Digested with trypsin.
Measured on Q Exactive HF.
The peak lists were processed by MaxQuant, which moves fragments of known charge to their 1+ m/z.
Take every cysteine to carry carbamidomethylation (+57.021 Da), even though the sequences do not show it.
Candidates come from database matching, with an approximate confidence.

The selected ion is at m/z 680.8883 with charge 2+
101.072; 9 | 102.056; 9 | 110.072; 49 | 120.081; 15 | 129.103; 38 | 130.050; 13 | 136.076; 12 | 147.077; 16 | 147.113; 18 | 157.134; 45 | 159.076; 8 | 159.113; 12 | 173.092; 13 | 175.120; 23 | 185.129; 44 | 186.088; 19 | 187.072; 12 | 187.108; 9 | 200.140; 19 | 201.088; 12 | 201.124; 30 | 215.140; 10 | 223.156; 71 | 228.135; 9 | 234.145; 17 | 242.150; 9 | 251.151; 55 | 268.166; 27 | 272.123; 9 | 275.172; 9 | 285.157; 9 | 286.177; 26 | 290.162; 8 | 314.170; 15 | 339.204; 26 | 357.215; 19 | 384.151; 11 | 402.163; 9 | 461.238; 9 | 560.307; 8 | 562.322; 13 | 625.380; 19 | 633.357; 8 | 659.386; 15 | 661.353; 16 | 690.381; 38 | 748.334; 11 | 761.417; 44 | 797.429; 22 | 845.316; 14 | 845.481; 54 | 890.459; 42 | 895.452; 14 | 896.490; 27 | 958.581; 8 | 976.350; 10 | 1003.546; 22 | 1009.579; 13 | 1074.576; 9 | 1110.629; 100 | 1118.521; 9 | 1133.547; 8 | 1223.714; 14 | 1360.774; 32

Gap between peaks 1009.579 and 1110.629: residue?
The interval measures 101.050 and matches threonine (T), residue mass 101.048.

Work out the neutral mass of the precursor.
1359.762 Da [(m/z − 1.00728) × 2].

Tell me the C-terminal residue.
It is arginine (R).

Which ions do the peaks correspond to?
{"y1 +R": 175.120, "y5": 625.380, "y7 +GD": 797.429, "y8 +V": 896.490, "y9 +I": 1009.579, "y10 +T": 1110.629, "y11 +I": 1223.714, "b2 +HI": 251.151, "a2": 223.156, "p": 1360.774, "internal VGD": 272.123, "imm H": 110.072}

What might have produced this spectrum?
{"HITIVGDILHSR": 0.99}

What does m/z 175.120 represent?
The ion observed at m/z 175.120 is y1. It represents the last residue (R), charge 1+.

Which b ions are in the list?
b2.